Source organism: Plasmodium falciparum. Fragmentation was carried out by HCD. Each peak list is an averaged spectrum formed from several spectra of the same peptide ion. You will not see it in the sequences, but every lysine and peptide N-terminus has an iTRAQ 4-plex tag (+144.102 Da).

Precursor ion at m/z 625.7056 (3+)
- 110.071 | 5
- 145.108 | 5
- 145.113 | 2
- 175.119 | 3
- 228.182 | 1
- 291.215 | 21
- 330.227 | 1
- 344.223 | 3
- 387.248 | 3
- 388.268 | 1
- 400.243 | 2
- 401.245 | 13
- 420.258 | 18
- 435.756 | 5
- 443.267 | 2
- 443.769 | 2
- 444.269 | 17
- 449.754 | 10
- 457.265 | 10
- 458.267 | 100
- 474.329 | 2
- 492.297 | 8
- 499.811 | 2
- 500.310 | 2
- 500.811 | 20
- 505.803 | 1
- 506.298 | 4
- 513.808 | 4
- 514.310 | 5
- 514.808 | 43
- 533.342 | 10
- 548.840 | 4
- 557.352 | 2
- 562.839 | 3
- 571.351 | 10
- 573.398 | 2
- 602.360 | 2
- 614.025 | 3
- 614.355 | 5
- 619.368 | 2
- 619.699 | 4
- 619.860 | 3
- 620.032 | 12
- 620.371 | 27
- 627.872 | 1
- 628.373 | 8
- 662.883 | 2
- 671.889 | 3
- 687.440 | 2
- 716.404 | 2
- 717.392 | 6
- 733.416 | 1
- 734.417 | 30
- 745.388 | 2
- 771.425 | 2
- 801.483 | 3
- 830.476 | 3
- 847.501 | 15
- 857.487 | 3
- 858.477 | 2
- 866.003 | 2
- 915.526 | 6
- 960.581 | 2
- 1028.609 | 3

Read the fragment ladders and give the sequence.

The neutral mass is 1874.095 Da for the 3+ precursor at m/z 625.7056.

y ions in order from the C-terminus, measured from water plus a proton (19.018):
y1 291.215: +272.197 = K(+144.10)
y2 420.258: +129.043 = E
y3 533.342: +113.084 = L/I
y4 620.371: +87.029 = S
y5 734.417: +114.046 = N
y6 847.501: +113.084 = L/I
y7 960.581: +113.080 = L/I
Remainder from the last y ion to MH+: 914.52 = unidentified residues

We read the b series from the N-terminus, starting from a proton (1.007):
b2 474.329: +473.322 = maybe G + K(+144.10), after taking off the terminal +144.10; order not shown
b3 573.398: +99.069 = V
b4 687.440: +114.042 = N
b5 801.483: +114.043 = N
b6 915.526: +114.043 = N
b7 1028.609: +113.083 = L/I

Sequence with mass gaps: [473.322 Da]VNNNLLNSLEK. L is written for L/I.

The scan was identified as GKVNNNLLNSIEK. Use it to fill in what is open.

473.322 = (+144.10)-GK(+144.10) (calculated 473.321)
Whole peptide: calculated 1874.095 Da, measured 1874.095.

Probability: 0.99
Annotated peaks: [(291.215, "y1"), (420.258, "y2"), (533.342, "y3"), (620.371, "y4"), (734.417, "y5"), (847.501, "y6"), (960.581, "y7"), (474.329, "b2"), (573.398, "b3"), (687.440, "b4"), (344.223, "b4++"), (801.483, "b5"), (401.245, "b5++"), (915.526, "b6"), (458.267, "b6++"), (1028.609, "b7"), (514.808, "b7++"), (571.351, "b8++"), (628.373, "b9++"), (671.889, "b10++"), (602.360, "y4-H2O"), (716.404, "y5-H2O"), (717.392, "y5-NH3"), (830.476, "y6-NH3"), (449.754, "b6-NH3++"), (505.803, "b7-H2O++"), (506.298, "b7-NH3++"), (562.839, "b8-NH3++"), (619.368, "b9-H2O++"), (619.860, "b9-NH3++"), (662.883, "b10-H2O++"), (619.699, "precursor-H2O+++"), (620.032, "precursor-NH3+++"), (145.108, "whole tag")]